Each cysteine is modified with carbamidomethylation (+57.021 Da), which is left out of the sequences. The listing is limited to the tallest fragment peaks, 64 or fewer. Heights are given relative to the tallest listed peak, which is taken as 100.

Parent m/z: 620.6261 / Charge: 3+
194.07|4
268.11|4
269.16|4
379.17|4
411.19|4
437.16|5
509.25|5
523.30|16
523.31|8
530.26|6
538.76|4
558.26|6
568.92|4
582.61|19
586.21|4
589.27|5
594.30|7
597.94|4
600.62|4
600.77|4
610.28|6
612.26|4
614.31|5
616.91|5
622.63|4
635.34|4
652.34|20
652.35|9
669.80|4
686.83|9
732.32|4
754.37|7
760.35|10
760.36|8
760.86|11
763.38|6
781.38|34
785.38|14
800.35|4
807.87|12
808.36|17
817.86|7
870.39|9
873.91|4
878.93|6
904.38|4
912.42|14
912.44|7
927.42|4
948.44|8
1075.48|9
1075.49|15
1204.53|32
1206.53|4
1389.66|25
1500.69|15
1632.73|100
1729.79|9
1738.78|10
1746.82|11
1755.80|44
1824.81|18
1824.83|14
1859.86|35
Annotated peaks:
ion	m/z
y4	523.30
y14+++	582.61
y5	652.34
y6-H2O	763.38
y6	781.38
b7	785.38
y13-H2O++	807.87
y13-NH3++	808.36
y7	912.42
b8	948.44
y8	1075.49
y9	1204.53
y11	1389.66
y12-H2O	1500.69
y13	1632.73
p	1859.86
Leading candidate: NLNEGKEYMEEYGKR
Assignment confidence: 99%
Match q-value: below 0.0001
Neutral mass: 1858.856 Da
Residues the ladder does not order: N3-E4, G5-K6, Y12-R15

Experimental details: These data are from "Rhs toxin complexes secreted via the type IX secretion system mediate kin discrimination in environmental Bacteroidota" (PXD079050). Source organism: Chryseobacterium nematophagum. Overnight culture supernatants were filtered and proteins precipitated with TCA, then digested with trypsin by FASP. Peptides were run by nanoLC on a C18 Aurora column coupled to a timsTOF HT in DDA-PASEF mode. Conditions of this sample: material: culture supernatant (secreted proteins); genotype: wild type; time: overnight culture; extract: TCA precipitation. Proteolytic enzyme: trypsin. The instrument used was timsTOF HT.